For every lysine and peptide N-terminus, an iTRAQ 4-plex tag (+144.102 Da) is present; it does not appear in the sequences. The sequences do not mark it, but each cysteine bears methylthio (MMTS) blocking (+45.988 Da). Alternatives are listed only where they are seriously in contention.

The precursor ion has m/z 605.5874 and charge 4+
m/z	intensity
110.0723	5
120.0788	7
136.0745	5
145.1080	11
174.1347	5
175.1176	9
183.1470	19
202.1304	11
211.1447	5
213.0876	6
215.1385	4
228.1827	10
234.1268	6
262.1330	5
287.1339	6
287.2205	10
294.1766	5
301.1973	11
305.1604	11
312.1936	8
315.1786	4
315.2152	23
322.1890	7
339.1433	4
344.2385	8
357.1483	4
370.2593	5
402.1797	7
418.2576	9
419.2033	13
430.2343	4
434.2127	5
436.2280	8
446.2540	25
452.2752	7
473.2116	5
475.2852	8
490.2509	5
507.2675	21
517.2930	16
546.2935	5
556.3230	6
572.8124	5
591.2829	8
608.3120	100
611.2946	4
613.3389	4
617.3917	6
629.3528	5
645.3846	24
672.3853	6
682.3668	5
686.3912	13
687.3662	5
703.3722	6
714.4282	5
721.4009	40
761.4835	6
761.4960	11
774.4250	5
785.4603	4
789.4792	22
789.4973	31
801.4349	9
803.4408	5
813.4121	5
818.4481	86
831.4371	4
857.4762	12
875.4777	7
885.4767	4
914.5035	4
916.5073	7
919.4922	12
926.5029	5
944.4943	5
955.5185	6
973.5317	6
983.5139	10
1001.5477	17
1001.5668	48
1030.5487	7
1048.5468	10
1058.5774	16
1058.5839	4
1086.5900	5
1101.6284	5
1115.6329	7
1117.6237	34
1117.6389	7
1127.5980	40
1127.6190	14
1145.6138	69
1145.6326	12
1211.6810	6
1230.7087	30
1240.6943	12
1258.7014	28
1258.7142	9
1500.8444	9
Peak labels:
y1: 175.1176
y2: 322.1890
y3: 436.2280
y4: 507.2675
y5: 608.3120
y6: 721.4009
y7: 818.4481
y8: 919.4922
y9: 1048.5468
b1: 202.1304
b2: 315.2152
b3: 446.2540
b4: 517.2930
b5: 789.4973
b7: 1001.5668
b8: 1058.5839
b9: 1145.6138
b10: 1258.7014
b11 2+: 686.3912
b12: 1500.8444
b13 2+: 801.4349
y2-NH3: 305.1604
y3-NH3: 419.2033
y5-NH3: 591.2829
y9-H2O: 1030.5487
y10-NH3 2+: 572.8124
y11-NH3 2+: 629.3528
b9-H2O: 1127.6190
b10-H2O: 1240.6943
a1: 174.1347
a2: 287.2205
a3: 418.2576
a5: 761.4960
a9: 1117.6237
a10: 1230.7087
internal PI-CO: 183.1470
internal PI: 211.1447
internal PD: 213.0876
internal IT: 215.1385
internal TAN: 287.1339
internal TPI: 312.1936
internal AK: 344.2385
internal AKPD: 556.3230
immonium F: 120.0788
cleaved tag: 145.1080
First choice: GLMAKPDGSIIETPITANFR, 99%
PTMs: only the fixed ones; Molecular formula: C102[13C]6H179N27[15N]2O31S; Intensity explained: 67%; Bonds covered: 18 of 19; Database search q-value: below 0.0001; Observed mass: 2418.320 Da; Order not shown by the fragments: P6-D7

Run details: The sample analysed here came from Acidithiobacillus ferrooxidans ATCC 53993. Experimental condition: strain: ATCC 53993; material: cells; itraq mix: control (114), adapted to 100 mM CdSO4 (115), 60 min shock in 75 mM CdSO4 (116). Proteins were proteolysed with trypsin. Recorded on TripleTOF 5600.